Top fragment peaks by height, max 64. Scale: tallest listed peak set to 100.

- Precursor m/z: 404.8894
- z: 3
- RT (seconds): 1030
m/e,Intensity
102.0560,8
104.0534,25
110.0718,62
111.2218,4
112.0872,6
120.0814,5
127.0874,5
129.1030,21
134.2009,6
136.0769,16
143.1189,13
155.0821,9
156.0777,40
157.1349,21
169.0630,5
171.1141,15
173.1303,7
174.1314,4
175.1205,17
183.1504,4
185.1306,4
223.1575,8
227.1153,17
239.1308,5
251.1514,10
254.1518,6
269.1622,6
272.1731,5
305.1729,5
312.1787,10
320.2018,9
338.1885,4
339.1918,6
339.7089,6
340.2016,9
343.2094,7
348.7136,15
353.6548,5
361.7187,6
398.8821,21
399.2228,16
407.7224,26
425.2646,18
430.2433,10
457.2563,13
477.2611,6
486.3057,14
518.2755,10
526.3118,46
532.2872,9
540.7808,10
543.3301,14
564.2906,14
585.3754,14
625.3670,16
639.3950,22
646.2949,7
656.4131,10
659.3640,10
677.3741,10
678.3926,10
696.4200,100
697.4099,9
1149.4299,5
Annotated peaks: y1 +H (156.0777) | y2 +A (227.1153) | y3 +L (340.2016) | y4 +H (477.2611) | y4++ (239.1308) | y5 +S (564.2906) | y6 +I (677.3741) | y6++ (339.1918) | y7++ +H (407.7224) | y8++ +V (457.2563) | y8+++ (305.1729) | b4 (399.2228) | y6-H2O (659.3640) | b2-H2O (169.0630) | b5-H2O (518.2755) | a1 (102.0560) | parent-H2O+++ (398.8821) | H immonium (110.0718)
Top hit: EGLVHISHLAH
Estimated confidence: confident
Other possibilities: n/a
Modified residues: none; Calculated monoisotopic mass: 1211.6411 Da; Error: +4.3 ppm; Backbone bonds with an ion: 8 of 10; From protein: Polyribonucleotide nucleotidyltransferase (pnp, A0A1M6B5I4); Position in protein: 663-673; Specificity: one end was not made by the enzyme; Order not shown by the fragments: E1-L3

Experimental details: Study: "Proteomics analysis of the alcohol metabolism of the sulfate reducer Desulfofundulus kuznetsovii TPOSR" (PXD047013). Organism of origin: Desulfofundulus sp. TPOSR. Sample details: strain: TPOSR (DSM 110707); genome: GCF_011393055.1; material: cells; treatment: lactate (20 mM) as electron donor; time: mid-exponential phase. Peptides were generated by digestion with trypsin. Acquired on Orbitrap Exploris 480 with HCD.